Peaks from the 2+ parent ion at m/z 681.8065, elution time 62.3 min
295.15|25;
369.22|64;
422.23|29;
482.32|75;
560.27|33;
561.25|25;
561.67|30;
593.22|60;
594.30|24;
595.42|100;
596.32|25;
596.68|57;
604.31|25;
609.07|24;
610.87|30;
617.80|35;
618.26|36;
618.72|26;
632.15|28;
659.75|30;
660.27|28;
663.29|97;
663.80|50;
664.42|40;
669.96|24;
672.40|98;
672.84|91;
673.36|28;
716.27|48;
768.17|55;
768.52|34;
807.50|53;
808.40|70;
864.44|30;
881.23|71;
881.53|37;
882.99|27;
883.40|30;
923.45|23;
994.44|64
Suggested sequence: DGPVLIDC[+57.0215]ASC[+57.0215]R (prob. 0.90)
Intensity explained: 34%
From protein: Uncharacterized protein (AB1Y20_008944, A0AB34K000)
Protein's organism: Prymnesium parvum
Precursor neutral mass: 1361.598 Da
Labelled peaks: 422.23 y3; 768.17 y6; 881.23 y7; 994.44 y8; 369.22 b4; 482.32 b5; 595.42 b6; 923.45 b9-H2O; 672.84 parent-H2O 2+; 596.32 b6 iso1

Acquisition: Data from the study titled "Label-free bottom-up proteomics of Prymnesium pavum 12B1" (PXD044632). The biological material was derived from Prymnesium parvum. Conditions of this sample: strain: 12B1; material: lyophilized cell pellet; extract: tryptic peptides (urea/SDS lysate). Proteins were cut into peptides with trypsin. MS instrument: Orbitrap Fusion | fragmentation: CID. Expect fragment mass errors of up to 0.5 m/z.